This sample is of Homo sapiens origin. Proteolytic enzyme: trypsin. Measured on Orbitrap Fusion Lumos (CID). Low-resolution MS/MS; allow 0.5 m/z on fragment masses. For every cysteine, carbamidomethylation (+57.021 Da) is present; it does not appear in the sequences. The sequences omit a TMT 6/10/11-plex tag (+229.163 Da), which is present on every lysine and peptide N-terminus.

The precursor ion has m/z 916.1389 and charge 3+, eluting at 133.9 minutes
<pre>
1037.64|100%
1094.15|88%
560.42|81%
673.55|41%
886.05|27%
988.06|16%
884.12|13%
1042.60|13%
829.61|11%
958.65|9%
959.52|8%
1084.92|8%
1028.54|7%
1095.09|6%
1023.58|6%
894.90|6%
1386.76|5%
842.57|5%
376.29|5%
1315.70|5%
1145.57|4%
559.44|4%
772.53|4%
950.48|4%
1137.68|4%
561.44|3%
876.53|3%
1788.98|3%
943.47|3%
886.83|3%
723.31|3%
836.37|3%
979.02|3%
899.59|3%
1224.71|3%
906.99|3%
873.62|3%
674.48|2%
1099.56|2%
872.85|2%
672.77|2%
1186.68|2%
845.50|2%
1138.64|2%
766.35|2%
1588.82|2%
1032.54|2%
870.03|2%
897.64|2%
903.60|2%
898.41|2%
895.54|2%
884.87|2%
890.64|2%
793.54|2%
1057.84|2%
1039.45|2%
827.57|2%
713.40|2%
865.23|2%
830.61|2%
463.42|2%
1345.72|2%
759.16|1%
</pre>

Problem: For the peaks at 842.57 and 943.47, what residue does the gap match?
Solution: The separation is 100.90, consistent with threonine (T) at residue mass 101.05.

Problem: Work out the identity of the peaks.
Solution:
  376.29 y1
  463.42 y2
  560.42 y3
  561.44 y3 isotope
  673.55 y4
  674.48 y4 isotope
  713.40 b5
  829.61 y6
  830.61 y6 isotope
  836.37 b15-H2O++
  842.57 b6
  845.50 b15++
  886.05 b16-H2O++
  894.90 b16++
  943.47 b7
  950.48 b17-H2O++
  958.65 y7
  979.02 b18-H2O++
  988.06 b18++
  1028.54 b19-H2O++
  1037.64 b19++
  1042.60 b8
  1094.15 b20++
  1099.56 b9
  1186.68 b10
  1315.70 b11
  1386.76 b12
  1588.82 b14
  1788.98 b16

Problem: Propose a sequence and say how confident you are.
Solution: EEGPAETVGSEASDTVEGVLPSK
How sure: 99%
Alternatives: n/a